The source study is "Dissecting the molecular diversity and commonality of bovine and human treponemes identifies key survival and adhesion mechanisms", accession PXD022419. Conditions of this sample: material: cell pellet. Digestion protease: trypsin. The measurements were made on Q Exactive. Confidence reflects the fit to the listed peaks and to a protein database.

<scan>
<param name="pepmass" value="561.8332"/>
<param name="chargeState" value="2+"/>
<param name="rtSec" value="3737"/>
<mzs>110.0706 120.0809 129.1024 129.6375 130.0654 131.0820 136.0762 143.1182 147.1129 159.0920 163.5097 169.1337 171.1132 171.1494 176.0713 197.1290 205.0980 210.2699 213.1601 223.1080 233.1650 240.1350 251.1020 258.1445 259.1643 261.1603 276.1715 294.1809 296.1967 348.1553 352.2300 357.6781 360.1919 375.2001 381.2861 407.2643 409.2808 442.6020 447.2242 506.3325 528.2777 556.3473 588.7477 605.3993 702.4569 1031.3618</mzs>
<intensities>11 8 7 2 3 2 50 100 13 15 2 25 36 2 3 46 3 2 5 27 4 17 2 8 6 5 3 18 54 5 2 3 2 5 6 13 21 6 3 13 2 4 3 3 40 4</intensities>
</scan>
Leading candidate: GLSYPVVLFK
Conf.: high, 99%
Competing matches: none in contention
Molecular formula: C56H87N11O13
Calculated mass: 1121.6485 Da
Precursor mass error: +3.0 ppm
Intensity explained: 87%
Cleavages seen: 8 of 9
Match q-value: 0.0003
Labelled peaks: 143.1182 = a2 | 296.1967 = int PVV | 136.0762 = imm. Y | 197.1290 = int PV | 702.4569 = y6 | 171.1132 = b2 | 223.1080 = int SY-CO | 169.1337 = int PV-CO | 409.2808 = int PVVL | 294.1809 = y2 | 240.1350 = b3-H2O | 407.2643 = y3 | 506.3325 = y4 | 147.1129 = y1 | 120.0809 = imm. F | 258.1445 = b3 | 129.1024 = y1-H2O | 348.1553 = int SYP | 213.1601 = int VL | 261.1603 = int LF | 556.3473 = int PVVLF | 233.1650 = int LF-CO | 447.2242 = int SYPV | 276.1715 = y2-H2O | 605.3993 = y5 | 251.1020 = int SY | 360.1919 = int YPV